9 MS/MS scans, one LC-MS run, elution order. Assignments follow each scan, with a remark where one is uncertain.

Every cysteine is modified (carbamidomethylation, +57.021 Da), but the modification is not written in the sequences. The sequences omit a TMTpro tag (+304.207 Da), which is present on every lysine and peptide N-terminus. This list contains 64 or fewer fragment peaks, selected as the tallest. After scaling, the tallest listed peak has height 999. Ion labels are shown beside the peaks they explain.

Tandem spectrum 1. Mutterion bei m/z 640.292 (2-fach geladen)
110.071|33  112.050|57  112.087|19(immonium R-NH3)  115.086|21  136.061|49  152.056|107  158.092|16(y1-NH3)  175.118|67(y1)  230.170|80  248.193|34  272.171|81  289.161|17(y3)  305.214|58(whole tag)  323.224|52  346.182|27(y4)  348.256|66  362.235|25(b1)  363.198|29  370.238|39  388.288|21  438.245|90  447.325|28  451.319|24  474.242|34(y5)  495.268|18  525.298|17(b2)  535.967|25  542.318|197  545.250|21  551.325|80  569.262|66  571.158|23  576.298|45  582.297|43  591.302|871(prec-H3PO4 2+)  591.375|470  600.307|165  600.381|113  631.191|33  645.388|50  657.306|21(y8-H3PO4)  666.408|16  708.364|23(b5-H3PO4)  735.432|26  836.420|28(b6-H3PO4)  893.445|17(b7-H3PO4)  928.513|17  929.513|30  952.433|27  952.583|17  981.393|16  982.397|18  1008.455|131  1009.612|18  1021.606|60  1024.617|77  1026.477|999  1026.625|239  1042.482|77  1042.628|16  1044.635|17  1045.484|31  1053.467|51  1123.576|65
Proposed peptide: GYGGS[Phospho]QGGGR
Posterior probability: 99%
Formula: C43[13C]7H80N15[15N]2O20P; Measured neutral mass: 1278.569 Da

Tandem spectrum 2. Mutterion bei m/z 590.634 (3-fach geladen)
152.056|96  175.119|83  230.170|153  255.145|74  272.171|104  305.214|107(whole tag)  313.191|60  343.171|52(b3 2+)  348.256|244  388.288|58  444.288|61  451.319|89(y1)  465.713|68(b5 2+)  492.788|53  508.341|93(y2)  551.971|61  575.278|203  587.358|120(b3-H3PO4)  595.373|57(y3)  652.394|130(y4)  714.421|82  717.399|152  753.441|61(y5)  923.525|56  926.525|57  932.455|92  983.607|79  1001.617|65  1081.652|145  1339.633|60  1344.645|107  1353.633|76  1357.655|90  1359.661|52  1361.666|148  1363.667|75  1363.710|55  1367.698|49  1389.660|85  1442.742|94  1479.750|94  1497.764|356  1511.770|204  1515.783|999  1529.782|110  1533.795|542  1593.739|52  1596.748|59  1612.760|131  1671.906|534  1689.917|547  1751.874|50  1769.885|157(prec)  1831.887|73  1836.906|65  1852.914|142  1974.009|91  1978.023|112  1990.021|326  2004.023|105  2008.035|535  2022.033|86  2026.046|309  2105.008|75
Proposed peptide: GRS[Phospho]MNSTGSGK
Posterior probability: 90%
Formula: C56[13C]14H123N18[15N]4O26PS; Measured neutral mass: 1768.880 Da

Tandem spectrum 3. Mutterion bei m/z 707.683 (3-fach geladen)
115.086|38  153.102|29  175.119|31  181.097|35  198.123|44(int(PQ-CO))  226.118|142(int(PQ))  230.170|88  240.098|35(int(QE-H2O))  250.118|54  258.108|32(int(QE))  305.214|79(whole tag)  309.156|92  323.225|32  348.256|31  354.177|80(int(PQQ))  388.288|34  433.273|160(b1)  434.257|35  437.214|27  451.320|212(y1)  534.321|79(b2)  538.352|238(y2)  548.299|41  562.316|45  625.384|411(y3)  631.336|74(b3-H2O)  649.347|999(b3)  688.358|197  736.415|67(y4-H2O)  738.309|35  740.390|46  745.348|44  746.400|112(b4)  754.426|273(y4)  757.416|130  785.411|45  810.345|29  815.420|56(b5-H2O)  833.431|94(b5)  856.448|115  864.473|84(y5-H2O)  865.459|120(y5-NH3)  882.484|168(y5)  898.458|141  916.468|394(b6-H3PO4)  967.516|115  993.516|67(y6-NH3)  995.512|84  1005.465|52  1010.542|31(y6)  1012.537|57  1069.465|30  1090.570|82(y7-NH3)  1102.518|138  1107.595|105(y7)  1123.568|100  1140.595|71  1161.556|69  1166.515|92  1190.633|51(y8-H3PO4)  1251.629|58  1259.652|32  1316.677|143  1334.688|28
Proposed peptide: QTDPST[Phospho]PQQESSK
Posterior probability: 95%
Formula: C73[13C]14H144N19[15N]4O35P; Measured neutral mass: 2120.027 Da

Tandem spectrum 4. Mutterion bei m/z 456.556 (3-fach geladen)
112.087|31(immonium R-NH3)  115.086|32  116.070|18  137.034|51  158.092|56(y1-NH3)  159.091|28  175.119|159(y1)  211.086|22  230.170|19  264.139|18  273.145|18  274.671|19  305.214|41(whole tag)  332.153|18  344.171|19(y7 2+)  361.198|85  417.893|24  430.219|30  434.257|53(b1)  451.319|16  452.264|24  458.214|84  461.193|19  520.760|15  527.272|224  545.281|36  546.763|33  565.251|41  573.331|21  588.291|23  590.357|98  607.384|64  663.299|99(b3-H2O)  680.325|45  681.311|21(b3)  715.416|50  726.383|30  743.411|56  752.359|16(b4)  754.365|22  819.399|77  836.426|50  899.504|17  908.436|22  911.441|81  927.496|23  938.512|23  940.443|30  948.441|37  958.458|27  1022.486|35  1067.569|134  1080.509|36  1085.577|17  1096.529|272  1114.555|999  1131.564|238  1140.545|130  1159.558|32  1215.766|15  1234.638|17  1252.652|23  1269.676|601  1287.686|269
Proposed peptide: ECSASAPEGR
Posterior probability: 90%
Formula: C48[13C]7H91N15[15N]2O21S; Measured neutral mass: 1366.646 Da

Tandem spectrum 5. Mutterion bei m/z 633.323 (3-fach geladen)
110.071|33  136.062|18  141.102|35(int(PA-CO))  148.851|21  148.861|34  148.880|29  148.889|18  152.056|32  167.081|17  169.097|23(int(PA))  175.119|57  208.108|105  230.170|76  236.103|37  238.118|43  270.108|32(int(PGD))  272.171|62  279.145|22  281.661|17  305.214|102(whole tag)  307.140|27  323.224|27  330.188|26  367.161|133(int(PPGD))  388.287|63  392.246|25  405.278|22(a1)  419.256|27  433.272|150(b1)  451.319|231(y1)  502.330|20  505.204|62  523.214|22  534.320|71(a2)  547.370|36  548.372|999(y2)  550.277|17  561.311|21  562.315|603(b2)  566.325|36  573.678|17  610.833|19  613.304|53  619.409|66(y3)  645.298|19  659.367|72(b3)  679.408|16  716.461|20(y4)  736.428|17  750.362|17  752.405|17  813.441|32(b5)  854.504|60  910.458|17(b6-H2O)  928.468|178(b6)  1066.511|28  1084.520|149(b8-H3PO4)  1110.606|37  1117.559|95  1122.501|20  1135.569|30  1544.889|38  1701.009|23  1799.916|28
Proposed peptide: QEPPGDSS[Phospho]PAPK
Posterior probability: 80%
Alternative assignments: QEPPGDS[Phospho]SPAPK - 20%
Measured neutral mass: 1896.947 Da

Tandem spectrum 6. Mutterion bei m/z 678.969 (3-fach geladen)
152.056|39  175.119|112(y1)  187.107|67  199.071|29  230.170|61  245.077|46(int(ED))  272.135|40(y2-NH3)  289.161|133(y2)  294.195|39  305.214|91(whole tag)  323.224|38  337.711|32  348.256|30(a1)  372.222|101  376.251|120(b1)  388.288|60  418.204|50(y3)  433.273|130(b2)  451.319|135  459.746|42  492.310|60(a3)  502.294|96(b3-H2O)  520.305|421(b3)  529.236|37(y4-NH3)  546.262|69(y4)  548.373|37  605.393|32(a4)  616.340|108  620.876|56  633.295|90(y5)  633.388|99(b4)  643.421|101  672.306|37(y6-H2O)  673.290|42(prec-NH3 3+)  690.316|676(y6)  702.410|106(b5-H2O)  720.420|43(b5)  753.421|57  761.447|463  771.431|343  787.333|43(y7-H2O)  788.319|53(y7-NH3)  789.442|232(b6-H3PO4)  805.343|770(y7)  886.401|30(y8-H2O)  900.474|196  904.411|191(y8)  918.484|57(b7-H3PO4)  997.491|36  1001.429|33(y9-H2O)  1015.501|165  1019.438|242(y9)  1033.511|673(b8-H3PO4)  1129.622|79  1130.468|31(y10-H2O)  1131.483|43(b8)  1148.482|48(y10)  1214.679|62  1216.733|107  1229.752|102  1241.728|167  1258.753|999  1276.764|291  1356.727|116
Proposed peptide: AGSLSS[Phospho]EDVDGSQENR
Posterior probability: 95%
Alternative assignments: AGSLS[Phospho]SEDVDGSQENR - 5%
Formula: C71[13C]7H129N22[15N]2O37P; Measured neutral mass: 2033.885 Da

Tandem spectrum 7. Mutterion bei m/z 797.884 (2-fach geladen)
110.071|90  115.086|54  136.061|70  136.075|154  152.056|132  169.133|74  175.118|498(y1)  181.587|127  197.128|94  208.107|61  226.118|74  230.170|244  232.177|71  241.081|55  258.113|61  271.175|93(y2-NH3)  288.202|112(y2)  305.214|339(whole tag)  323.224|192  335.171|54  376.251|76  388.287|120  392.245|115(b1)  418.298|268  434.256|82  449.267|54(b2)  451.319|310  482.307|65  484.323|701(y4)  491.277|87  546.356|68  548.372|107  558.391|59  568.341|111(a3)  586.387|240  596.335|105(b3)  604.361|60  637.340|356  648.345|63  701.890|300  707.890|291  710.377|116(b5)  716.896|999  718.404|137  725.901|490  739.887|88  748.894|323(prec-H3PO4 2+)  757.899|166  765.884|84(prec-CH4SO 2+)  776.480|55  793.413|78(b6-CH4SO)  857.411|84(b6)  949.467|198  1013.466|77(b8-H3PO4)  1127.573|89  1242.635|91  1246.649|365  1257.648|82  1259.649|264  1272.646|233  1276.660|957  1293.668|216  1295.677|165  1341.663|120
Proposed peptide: SGFGGM[Oxidation]SS[Phospho]PVIR
Posterior probability: 85%
Alternative assignments: SGFGGM[Oxidation]S[Phospho]SPVIR - 10%
Formula: C59[13C]7H109N16[15N]2O23PS; Measured neutral mass: 1593.753 Da

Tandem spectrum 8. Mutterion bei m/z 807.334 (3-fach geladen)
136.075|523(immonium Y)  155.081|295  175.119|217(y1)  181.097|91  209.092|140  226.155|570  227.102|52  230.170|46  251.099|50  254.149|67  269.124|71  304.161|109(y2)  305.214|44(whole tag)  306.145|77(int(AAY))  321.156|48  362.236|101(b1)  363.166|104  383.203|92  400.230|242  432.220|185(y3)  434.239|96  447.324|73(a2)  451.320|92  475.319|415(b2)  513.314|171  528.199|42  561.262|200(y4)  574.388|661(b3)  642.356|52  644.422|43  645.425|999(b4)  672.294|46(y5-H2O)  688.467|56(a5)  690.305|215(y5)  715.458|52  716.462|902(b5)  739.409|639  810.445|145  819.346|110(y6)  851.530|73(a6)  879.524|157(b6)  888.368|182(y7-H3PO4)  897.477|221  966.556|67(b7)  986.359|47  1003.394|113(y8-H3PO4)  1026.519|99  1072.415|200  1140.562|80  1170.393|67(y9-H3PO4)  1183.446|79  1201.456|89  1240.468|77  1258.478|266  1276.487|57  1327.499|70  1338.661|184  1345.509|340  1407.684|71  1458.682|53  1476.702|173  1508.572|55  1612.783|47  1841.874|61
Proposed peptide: GLVAAYSGES[Phospho]DS[Phospho]EEEQER
Posterior probability: 90%
Alternative assignments: GLVAAYS[Phospho]GESDS[Phospho]EEEQER - 10%
Formula: C87[13C]7H149N23[15N]2O45P2; Measured neutral mass: 2418.980 Da

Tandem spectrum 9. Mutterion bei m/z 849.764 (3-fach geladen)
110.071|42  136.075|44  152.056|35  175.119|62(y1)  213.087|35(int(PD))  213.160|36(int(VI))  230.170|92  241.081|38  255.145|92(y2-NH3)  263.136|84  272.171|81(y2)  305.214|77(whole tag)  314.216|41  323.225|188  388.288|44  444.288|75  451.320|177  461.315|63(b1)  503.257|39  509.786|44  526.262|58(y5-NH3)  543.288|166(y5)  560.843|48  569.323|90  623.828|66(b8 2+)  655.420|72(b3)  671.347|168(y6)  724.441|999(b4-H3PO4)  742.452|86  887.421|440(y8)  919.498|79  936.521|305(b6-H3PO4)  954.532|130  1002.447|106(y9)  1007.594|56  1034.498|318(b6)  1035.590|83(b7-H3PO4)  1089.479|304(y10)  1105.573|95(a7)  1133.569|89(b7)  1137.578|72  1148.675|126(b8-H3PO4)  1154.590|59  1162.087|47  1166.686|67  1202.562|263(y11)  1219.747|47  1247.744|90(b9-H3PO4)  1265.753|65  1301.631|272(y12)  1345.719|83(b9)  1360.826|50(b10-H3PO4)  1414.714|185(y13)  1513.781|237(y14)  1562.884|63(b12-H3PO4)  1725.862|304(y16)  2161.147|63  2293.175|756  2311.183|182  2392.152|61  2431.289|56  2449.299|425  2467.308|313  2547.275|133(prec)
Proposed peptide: RPPS[Phospho]PDVIVLSDSEQPSSPR
Posterior probability: 99%
Formula: C100[13C]7H177N28[15N]2O39P; Measured neutral mass: 2546.270 Da

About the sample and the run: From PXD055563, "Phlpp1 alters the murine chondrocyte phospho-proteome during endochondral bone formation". Material from Mus musculus was analysed. Conditions of this sample: material: chondrocytes; extract: phosphopeptide enriched (Fe-NTA); fraction: 12. Digestion enzyme: trypsin. Instrument: Orbitrap Fusion Lumos.